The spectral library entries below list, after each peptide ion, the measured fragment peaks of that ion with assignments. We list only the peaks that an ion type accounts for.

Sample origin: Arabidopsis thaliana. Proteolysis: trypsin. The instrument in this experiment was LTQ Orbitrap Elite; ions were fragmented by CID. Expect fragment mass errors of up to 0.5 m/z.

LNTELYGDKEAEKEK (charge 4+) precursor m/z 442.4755
136.22 5 imm(Y)
228.22 3 b2
276.27 3 y2
458.29 6 b4
514.18 100 y13^3
517.51 19 y9^2
533.37 6 y4
541.43 15 b14^3
552.23 46 y14^3
599.04 20 y10^2
655.56 11 y11^2
ID confidence: 99%

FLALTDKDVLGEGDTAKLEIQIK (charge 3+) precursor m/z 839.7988
332.30 13 b3
608.68 12 y11^2
630.76 17 y5
672.90 25 y12^2
701.54 30 y13^2
743.68 23 y6
753.44 86 y21^3
758.04 28 y14^2
788.46 13 b15^2
807.67 35 y15^2
865.07 13 y16^2
904.68 29 b8
929.23 51 y17^2
942.89 11 y8
986.80 38 y18^2
1009.10 14 b19^2
1037.26 72 y19^2
1065.72 15 b20^2
1093.90 48 y20^2
1116.85 48 b10
1129.26 100 y21^2
1173.78 12 b11
1302.95 20 b12
1474.77 12 b14
ID confidence: 99%